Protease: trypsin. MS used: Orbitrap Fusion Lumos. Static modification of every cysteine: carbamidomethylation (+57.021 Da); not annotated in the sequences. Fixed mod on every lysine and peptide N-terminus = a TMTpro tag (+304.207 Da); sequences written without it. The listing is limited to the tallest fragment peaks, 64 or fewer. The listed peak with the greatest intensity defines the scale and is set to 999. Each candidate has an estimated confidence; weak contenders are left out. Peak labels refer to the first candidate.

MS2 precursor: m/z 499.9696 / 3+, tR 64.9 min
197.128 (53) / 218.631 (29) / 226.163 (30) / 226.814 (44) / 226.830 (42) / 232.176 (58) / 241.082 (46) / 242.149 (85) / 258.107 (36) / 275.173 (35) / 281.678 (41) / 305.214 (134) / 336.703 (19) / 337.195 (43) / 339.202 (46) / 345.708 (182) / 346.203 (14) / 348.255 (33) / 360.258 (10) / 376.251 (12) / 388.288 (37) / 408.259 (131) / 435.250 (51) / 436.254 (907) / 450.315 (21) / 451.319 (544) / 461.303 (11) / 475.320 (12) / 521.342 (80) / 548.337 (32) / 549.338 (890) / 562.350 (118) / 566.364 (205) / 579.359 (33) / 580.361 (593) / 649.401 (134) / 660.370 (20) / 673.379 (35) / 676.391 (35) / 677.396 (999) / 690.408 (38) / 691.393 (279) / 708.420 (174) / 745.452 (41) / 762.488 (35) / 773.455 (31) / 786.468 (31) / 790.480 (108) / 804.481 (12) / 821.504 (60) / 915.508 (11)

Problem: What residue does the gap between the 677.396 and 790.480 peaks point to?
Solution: The gap comes to 113.084. The residue that fits is leucine or isoleucine (L/I), residue mass 113.084.

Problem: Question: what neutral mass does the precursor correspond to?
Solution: Applying (m/z − 1.00728) × 3 yields 1496.887 Da.

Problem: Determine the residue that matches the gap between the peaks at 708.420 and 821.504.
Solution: Observed difference: 113.084. Matching residue: leucine or isoleucine (L/I). Residue mass: 113.084.

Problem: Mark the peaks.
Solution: 677.396 b(3); 436.254 b(1); 549.338 b(2); 580.361 y(2); 451.319 y(1); 691.393 y(3)-NH3; 345.708 y(3)-H2O²⁺; 708.420 y(3); 649.401 a(3); 305.214 cleaved tag; 408.259 a(1); 562.350 y(2)-H2O; 790.480 b(4); 242.149 internal LQ; 521.342 a(2); 821.504 y(4); 281.678 y(2)-H2O²⁺; 690.408 y(3)-H2O; 258.107 internal QE; 762.488 a(4); 773.455 b(4)-NH3; 226.163 y(1)²⁺; 660.370 b(3)-NH3; 346.203 y(3)-NH3²⁺; 804.481 y(4)-NH3

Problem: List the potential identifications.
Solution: MLQLQEK
Reliability: confident, 99%

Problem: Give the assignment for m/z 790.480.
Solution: The ion observed at m/z 790.480 is b(4). It represents the first 4 residues (MLQL), charge 1+.